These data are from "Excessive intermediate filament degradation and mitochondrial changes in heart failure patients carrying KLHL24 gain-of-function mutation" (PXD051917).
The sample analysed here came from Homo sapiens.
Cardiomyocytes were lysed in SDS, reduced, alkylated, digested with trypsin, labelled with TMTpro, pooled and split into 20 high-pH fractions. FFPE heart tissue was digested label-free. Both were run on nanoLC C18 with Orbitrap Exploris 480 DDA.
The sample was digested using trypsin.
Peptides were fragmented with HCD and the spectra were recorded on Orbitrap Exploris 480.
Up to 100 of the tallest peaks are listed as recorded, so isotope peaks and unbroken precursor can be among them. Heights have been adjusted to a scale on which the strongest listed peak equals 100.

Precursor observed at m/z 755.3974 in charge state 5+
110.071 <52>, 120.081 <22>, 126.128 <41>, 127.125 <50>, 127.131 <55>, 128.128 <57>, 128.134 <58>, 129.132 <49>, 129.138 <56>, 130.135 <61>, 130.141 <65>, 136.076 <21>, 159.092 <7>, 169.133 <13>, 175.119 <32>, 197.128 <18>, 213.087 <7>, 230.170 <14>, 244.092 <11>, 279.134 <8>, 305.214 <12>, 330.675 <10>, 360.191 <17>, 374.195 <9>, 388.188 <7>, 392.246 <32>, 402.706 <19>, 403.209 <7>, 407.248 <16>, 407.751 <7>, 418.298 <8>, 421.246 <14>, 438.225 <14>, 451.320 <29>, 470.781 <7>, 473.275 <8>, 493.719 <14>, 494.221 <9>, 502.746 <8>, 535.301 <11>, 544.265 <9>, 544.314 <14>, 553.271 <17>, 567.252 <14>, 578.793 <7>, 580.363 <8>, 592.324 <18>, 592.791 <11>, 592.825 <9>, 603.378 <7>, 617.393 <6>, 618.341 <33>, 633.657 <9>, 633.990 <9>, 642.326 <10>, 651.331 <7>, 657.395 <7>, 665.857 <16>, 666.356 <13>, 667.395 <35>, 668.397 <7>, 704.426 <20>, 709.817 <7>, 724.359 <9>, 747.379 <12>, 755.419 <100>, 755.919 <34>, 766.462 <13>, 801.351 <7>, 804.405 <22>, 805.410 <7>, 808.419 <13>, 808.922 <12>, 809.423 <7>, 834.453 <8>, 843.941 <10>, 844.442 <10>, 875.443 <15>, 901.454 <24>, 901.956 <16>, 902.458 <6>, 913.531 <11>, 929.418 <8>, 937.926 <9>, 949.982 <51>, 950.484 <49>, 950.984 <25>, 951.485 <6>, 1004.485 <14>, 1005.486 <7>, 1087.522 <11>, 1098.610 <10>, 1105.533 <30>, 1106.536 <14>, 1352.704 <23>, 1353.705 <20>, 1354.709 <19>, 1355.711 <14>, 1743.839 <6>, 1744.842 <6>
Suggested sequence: (tmtpro)-SPEEGAETPVYLALLPPDAEGPHGQFVSEK(tmtpro)
Assignment confidence: 99%
Other possibilities: -
PTMs: a TMTpro tag on the N-terminus and a TMTpro tag on K30
Elemental formula: C158[13C]14H264N36[15N]4O54
Monoisotopic mass: 3771.9493 Da
Bond coverage: 15 of 29
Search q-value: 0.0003
Species: Homo sapiens
Neutral mass: 3771.951 Da
Order taken from the database: P2-E3, P9-L15, P17-H23, G24-Q25
Ion assignments:
130.14  tag reporter
130.14  tag reporter
128.13  tag reporter
128.13  tag reporter
129.14  tag reporter
127.13  tag reporter
110.07  imm. H
949.98  y15^2+
127.13  tag reporter
129.13  tag reporter
950.48  y15^2+ 13C
126.13  tag reporter
667.40  y3
618.34  b3
392.25  b1
1105.53  b8
451.32  y1
950.98  y15^2+ 13C2
901.45  y14^2+
120.08  imm. F
804.41  b5
136.08  imm. Y
197.13  internal PV
360.19  internal PVY
901.96  y14^2+ 13C
875.44  b6
544.31  internal PVYLA
1004.49  b7
1106.54  b8 13C
169.13  internal PV-CO
766.46  y4
747.38  b4
305.21  cleaved tag
913.53  y5
1087.52  b8-H2O
1098.61  y7
633.99  y15^3+ 13C
633.66  y15^3+
473.28  internal PVYL
580.36  y2
805.41  b5 13C
668.40  y3 13C
1005.49  b7 13C
657.40  internal PVYLAL
213.09  internal PD
951.49  y15^2+ 13C3
902.46  y14^2+ 13C2